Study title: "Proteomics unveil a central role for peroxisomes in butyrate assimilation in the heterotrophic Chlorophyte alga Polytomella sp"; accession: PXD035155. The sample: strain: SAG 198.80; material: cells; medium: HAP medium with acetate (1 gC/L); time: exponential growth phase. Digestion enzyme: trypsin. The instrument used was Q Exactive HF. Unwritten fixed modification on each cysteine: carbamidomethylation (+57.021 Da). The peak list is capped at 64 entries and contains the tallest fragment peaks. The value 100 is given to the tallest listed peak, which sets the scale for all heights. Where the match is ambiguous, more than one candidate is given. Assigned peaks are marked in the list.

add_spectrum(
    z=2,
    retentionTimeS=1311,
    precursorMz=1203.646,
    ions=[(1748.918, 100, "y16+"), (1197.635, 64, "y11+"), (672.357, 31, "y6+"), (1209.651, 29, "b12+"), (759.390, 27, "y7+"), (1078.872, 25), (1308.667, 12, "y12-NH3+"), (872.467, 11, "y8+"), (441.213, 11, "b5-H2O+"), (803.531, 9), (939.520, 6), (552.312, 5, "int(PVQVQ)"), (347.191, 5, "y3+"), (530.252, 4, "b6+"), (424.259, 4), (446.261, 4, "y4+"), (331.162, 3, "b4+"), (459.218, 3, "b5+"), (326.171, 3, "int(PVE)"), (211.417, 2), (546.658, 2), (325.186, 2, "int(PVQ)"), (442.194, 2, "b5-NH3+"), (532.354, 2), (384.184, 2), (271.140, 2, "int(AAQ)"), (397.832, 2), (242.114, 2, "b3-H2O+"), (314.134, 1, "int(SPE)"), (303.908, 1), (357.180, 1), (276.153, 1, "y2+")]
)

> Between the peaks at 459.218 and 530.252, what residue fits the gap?
gap=71.034; residue=alanine (A); residue mass=71.037

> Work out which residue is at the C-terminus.
The residue is lysine (K).

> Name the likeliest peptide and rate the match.
1. STAAQAKPVQVQPVEISPEVAEK - 99%

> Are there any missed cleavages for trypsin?
There are none.

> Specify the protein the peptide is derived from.
PB1 domain-containing protein (PPAR00522_LOCUS13407, A0A7S0V5M7, Polytomella parva), residues 7 to 29.

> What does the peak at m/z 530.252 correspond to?
m/z 530.252 is labelled b6+, which refers to the first 6 residues (STAAQA), charge 1+.